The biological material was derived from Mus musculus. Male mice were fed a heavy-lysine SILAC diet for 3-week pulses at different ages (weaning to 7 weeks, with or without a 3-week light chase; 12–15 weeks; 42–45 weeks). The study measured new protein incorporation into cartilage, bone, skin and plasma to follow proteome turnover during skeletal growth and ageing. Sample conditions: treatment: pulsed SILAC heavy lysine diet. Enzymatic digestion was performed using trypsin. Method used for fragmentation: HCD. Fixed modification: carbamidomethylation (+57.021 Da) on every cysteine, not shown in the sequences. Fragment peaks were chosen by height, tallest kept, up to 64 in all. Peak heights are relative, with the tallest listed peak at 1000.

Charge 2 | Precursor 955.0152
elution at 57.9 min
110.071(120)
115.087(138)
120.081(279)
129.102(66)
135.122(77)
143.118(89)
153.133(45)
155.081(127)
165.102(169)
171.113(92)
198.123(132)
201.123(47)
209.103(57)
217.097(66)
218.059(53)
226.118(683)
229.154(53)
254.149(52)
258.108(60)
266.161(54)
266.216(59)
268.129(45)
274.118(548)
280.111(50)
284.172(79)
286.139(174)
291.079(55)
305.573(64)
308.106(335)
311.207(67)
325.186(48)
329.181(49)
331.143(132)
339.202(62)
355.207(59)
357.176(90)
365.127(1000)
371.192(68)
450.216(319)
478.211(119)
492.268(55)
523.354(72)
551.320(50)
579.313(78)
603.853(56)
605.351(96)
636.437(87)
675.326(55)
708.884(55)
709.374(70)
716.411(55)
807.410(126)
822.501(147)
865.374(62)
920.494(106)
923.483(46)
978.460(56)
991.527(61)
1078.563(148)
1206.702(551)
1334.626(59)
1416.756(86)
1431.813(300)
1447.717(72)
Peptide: FCGLPQPSTVGELGTVLK[Label:13C(6)] (high, 99%)
PTMs: a heavy SILAC label on K18; Error: +1.9 ppm; Explained intensity: 48%; Protein's organism: Mus musculus; Observed mass: 1908.016 Da
What each peak is:
m/z 120.08: immonium F
m/z 135.12: y1-H2O
m/z 153.13: y1
m/z 266.22: y2
m/z 268.13: int PST-H2O
m/z 280.11: a2
m/z 286.14: int PST
m/z 308.11: b2
m/z 331.14: int CGL
m/z 339.20: int LPQ
m/z 357.18: int GELG
m/z 365.13: b3
m/z 450.22: a4
m/z 478.21: b4
m/z 523.35: y5
m/z 603.85: y12++
m/z 636.44: y6
m/z 716.41: y14++
m/z 822.50: y8
m/z 1206.70: y12
m/z 1431.81: y14